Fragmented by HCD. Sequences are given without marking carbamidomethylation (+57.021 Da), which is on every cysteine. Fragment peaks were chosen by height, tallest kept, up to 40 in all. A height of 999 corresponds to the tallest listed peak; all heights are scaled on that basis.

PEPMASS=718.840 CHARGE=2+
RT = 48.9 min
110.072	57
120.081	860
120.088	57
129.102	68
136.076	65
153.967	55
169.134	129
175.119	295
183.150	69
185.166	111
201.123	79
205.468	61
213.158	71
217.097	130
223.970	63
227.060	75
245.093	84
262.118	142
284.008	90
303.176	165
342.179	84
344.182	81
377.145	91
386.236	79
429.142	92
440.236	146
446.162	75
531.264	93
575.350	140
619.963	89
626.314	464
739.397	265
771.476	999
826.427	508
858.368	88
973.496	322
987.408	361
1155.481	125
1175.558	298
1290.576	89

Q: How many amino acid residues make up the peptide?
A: Peptide length = 11 residues.

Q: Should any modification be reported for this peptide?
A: No, none to report.

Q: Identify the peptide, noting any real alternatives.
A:
- FNDSFSLWHQR, near certain, 99%

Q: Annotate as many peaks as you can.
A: y1 = 175.119; y2 = 303.176; y3 = 440.236; y4 = 626.314; y5 = 739.397; y6 = 826.427; y7 = 973.496; y9 = 1175.558; b2 = 262.118; b3 = 377.145; b2-NH3 = 245.093; b4-H2O = 446.162; internal-SL = 201.123; imm(H) = 110.072; imm(F) = 120.081

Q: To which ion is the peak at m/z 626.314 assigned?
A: Ion y4 is the peak at m/z 626.314: the last 4 residues (WHQR), charge 1+.

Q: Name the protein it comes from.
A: Cell cycle control protein 50B (TMEM30B, Q3MIR4), residues 170 to 180.